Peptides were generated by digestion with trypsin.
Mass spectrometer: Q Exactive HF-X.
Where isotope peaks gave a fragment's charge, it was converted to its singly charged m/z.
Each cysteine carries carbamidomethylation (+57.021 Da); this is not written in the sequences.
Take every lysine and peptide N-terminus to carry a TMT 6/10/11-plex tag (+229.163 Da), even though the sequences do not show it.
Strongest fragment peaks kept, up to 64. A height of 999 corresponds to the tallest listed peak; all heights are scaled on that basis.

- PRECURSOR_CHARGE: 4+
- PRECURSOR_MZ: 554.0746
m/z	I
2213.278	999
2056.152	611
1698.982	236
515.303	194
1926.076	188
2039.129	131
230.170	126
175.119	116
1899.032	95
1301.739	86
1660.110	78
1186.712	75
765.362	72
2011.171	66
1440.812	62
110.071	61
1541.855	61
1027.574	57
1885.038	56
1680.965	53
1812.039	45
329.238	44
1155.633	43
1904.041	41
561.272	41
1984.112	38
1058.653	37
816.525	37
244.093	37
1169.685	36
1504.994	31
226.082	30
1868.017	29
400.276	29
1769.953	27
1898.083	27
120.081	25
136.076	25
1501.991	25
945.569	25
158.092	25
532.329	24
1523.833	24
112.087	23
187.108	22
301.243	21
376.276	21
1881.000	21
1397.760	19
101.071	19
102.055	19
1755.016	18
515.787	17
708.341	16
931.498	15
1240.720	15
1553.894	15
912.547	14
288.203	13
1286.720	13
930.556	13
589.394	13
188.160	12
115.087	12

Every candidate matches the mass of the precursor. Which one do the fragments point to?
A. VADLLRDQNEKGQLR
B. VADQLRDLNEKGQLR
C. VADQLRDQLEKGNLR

C fits best. Count the b and y ions that match: 9 for A, 13 for B and 19 for C.

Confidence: firm, 99%
What each peak is:
imm. Q 101.071
imm. E 102.055
imm. R-NH3 112.087
y1-NH3 158.092
y1 175.119
intact tag 230.170
y2 288.203
a1 301.243
b1 329.238
b2 400.276
b3 515.303
y5 816.525
b6 912.547
y6 945.569
b7 1027.574
y7 1058.653
b8 1155.633
y8-NH3 1169.685
y8 1186.712
y9 1301.739
b10 1397.760
y10-NH3 1440.812
y11-NH3 1553.894
y12-H2O 1680.965
y12 1698.982
b11 1755.016
b12 1812.039
y14-NH3 1868.017
y14 1885.038
a13 1898.083
b13 1926.076
prec 2213.278